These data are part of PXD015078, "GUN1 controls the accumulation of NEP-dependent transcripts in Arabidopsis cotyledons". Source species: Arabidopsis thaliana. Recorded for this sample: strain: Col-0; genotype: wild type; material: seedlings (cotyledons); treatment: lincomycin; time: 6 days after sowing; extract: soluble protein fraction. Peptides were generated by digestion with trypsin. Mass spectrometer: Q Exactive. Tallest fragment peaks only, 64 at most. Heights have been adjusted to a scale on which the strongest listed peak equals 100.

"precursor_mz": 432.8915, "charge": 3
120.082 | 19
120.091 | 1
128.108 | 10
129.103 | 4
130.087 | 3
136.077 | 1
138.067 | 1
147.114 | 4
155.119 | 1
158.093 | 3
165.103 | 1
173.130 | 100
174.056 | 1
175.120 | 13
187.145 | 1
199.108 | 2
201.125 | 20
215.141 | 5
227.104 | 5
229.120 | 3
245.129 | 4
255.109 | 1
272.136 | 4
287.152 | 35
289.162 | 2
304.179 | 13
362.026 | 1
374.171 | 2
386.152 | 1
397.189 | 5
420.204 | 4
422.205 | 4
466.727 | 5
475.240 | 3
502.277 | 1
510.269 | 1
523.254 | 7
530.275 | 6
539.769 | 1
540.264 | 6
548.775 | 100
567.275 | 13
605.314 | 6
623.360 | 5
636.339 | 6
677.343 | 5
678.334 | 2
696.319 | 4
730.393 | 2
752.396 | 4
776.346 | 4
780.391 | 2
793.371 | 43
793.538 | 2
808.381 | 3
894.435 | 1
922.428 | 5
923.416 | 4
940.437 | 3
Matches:
1. SIFRPEFMNR 0.99
Mods: none
Molecular formula: C58H89N17O15S
Precursor mass error: +6.3 ppm
Explained intensity: 74%
Backbone bonds with an ion: 9 of 9
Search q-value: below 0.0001
Measured neutral mass: 1295.653 Da
Ions assigned: imm(F) = 120.082; y_1-NH3 = 158.093; a_2 = 173.130; y_1 = 175.120; int PE-CO = 199.108; b_2 = 201.125; int PE = 227.104; y_2-NH3 = 272.136; y_2 = 289.162; int FR = 304.179; int PEF = 374.171; y_6++ = 397.189; y_3 = 420.204; y_7-NH3++ = 466.727; y_7++ = 475.240; int FRPE = 530.275; y_8-H2O++ = 539.769; y_8-NH3++ = 540.264; y_8++ = 548.775; y_4 = 567.275; y_9++ = 605.314; y_5 = 696.319; b_6 = 730.393; y_6-NH3 = 776.346; y_6 = 793.371